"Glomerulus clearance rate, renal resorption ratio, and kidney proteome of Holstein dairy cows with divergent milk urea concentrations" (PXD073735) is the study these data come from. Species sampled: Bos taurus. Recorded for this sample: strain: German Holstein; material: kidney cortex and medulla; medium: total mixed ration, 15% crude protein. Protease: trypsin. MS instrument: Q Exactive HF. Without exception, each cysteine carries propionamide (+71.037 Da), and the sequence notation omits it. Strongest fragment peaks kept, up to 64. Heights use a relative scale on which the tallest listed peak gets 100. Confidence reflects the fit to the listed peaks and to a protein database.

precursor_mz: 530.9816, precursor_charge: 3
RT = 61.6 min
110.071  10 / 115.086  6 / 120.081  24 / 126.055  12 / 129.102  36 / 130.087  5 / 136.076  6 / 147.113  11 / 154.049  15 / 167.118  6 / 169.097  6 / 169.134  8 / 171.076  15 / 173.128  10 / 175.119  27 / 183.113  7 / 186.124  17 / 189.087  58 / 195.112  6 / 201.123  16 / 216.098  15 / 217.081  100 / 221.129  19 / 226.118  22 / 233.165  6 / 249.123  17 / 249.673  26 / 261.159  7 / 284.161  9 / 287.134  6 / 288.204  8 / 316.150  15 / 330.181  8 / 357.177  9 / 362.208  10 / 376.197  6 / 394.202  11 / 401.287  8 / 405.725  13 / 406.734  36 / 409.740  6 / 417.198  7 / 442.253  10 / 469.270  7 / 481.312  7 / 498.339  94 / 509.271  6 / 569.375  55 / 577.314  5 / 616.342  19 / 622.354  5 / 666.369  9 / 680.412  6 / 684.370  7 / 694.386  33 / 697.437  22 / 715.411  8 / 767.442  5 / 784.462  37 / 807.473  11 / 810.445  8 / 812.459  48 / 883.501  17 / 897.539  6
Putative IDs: {"GKPQPSVLSQAPLLR": "99%"}
Elemental formula: C71H123N21O20; Matched intensity: 38%; Bonds covered: 9 of 14; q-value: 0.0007; Taxon: Bos taurus; Order taken from the database: G1-K2, P3-V7
Labelled peaks:
- 175.119: y1+
- 288.204: y2+
- 401.287: y3+
- 498.339: y4+
- 249.673: y4++
- 569.375: y5+
- 697.437: y6+
- 784.462: y7+
- 897.539: y8+
- 186.124: b2+
- 694.386: b7+
- 807.473: b8+
- 481.312: y4-NH3+
- 680.412: y6-NH3+
- 767.442: y7-NH3+
- 169.097: b2-NH3+
- 394.202: b4-NH3+
- 577.314: b6-H2O+
- 284.161: int. PSV
- 287.134: int. SQA
- 509.271: int. PQPSV
- 622.354: int. PQPSVL